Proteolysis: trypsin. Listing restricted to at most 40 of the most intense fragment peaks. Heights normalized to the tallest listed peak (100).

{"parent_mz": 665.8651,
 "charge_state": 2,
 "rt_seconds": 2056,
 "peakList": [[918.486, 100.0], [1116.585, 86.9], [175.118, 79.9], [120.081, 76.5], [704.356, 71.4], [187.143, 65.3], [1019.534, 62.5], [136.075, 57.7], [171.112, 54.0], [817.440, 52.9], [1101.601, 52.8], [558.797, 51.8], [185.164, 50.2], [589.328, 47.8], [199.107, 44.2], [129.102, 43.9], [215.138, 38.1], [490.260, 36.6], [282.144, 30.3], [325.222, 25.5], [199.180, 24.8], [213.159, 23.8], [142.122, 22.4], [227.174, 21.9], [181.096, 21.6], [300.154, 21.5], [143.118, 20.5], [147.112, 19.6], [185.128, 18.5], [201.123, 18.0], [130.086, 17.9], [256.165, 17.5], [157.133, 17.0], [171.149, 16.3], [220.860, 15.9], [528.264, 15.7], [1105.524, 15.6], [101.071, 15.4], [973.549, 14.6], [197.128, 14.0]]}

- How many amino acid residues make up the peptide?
  It contains 12 residues.

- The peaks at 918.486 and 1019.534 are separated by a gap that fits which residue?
  The step is 101.048; threonine (T) has residue mass 101.048 and matches it.

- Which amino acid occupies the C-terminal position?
  Arginine [R].

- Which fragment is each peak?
  171.112 (int(TP-CO)), 175.118 (y1), 181.096 (int(TP-H2O)), 187.143 (a2), 197.128 (b2-H2O), 199.107 (int(TP)), 201.123 (int(SL)), 215.138 (b2), 282.144 (int(TPT-H2O)), 300.154 (int(TPT)), 490.260 (y4), 528.264 (int(PTTLD)), 558.797 (y10 2+), 589.328 (y5), 704.356 (y6), 817.440 (y7), 918.486 (y8), 1019.534 (y9), 1116.585 (y10)

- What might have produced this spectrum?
  ITPTTLDVSLDR, 0.99

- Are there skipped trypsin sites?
  None present.